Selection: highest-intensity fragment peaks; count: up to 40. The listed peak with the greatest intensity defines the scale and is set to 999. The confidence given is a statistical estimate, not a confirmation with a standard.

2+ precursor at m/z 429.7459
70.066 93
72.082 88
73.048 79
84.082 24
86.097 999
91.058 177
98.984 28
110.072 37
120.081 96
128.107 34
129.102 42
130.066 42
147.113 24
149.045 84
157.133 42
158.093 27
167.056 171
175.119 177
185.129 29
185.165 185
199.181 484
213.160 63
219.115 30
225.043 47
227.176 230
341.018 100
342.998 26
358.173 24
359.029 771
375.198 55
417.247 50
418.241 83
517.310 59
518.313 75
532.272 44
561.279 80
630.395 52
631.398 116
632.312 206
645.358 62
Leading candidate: LLAWAER
Match confidence: 0.99
Calculated monoisotopic mass: 857.4759 Da | Intensity explained: 46% | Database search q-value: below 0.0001 | Precursor neutral mass: 857.477 Da | Residues whose order the peaks leave open: A5-E6
Annotation: {"86.097": "imm(L/I)", "199.181": "a2", "227.176": "b2", "632.312": "y5", "175.119": "y1", "561.279": "y4", "375.198": "y3", "157.133": "internal-LA-28", "185.129": "internal-LA", "158.093": "y1-17", "358.173": "y3-17"}

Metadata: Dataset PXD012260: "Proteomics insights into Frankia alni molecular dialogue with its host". Species: Frankia alni ACN14a. Experimental condition: strain: ACN14a. The peptides result from digestion with trypsin. The instrument was Q Exactive.